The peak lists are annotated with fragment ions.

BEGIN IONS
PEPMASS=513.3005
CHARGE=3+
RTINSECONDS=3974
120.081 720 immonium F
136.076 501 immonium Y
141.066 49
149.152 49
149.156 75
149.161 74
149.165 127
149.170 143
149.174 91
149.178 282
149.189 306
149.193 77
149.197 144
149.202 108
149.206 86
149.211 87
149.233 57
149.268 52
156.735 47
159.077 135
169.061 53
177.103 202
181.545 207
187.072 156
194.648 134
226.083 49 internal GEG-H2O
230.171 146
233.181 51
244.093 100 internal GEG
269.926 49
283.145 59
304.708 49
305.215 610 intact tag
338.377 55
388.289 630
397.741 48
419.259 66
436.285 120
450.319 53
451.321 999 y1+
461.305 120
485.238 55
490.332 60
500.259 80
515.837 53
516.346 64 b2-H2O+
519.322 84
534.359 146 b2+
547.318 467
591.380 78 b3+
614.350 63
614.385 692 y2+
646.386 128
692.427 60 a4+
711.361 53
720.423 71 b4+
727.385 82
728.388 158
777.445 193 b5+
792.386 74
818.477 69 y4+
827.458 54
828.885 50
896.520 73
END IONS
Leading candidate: K[TMTpro]TGEGFYK[TMTpro], 85%
Chemical formula: C59[13C]14H114N12[15N]4O19
Error: -0.0 ppm
Bonds covered: 6 of 7
From protein: Hydroxyacyl-coenzyme A dehydrogenase, mitochondrial (Hadh, Q61425)
Residues: 305-312
Stretches of unproven order: K1-T2

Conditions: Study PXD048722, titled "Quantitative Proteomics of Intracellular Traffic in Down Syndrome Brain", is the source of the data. Species: Mus musculus. Sample conditions: strain: Ts65Dn x B6C3F1 offspring; material: cerebral cortex synaptic fraction; extract: Triton-insoluble synaptic fraction. Protease used: trypsin. The peptides were measured on Orbitrap Fusion.